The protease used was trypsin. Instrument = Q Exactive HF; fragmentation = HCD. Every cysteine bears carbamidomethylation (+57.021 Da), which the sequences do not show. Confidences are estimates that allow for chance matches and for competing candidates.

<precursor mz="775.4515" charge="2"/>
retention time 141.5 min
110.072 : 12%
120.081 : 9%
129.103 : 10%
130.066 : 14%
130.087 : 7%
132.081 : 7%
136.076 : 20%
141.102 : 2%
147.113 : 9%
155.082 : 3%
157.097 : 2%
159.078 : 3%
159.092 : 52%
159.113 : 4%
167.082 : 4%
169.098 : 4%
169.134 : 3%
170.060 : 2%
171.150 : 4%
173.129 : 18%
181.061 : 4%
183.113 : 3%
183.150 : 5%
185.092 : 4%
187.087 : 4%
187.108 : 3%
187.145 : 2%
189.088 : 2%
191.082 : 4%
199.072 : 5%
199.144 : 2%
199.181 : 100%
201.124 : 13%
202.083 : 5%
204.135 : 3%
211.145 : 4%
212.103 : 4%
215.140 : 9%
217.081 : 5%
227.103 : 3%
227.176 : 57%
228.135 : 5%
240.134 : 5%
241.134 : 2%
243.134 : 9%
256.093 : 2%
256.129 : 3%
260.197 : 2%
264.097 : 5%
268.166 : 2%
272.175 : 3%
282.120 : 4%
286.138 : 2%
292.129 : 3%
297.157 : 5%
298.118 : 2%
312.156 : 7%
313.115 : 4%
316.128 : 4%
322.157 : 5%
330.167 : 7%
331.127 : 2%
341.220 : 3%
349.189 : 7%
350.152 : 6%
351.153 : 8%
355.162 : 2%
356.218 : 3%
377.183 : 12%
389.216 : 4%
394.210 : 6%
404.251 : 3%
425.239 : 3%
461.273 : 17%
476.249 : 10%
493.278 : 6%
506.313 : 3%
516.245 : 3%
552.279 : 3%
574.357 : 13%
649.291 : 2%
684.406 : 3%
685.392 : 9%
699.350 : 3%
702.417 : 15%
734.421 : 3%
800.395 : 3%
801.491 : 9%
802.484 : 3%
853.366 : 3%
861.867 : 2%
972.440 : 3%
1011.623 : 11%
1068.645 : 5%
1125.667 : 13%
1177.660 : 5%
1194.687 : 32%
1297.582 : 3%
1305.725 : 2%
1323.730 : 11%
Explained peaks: y1+ 147.113; y2+ 260.197; y4+ 404.251; y5+ 461.273; y6+ 574.357; y7+ 702.417; y8+ 801.491; y10+ 1011.623; y10++ 506.313; y11+ 1068.645; y12+ 1125.667; y13+ 1194.687; y14+ 1323.730; b2+ 227.176; b3+ 356.218; b4+ 425.239; y1-H2O+ 129.103; y1-NH3+ 130.087; y7-H2O+ 684.406; y7-NH3+ 685.392; y13-NH3+ 1177.660; y14-H2O+ 1305.725; a2+ 199.181; int GP 155.082; int SL-CO 173.129; int ES(-18.01)-H2O 181.061; int SL-H2O 183.113; int PL-CO 183.150; int ES(-18.01) 199.072; int SL 201.124; int GGS 202.083; int PL 211.145; int GGP 212.103; int LE-CO 215.140; int VQ 228.135; int LE 243.134; int ES(-18.01)G 256.093; int GPL 268.166; int LES(-18.01) 312.156; int ES(-18.01)GG 313.115; int LVQ 341.220
Peptide call: LLES(-18.01)GGPLVQLGGSLK (fairly confident)
Modifications: dehydration on S4
Molecular formula: C70H120N18O21
Error: +0.6 ppm
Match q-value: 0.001
Observed mass: 1548.888 Da
Residues the ladder does not order: P7-L8, G13-S14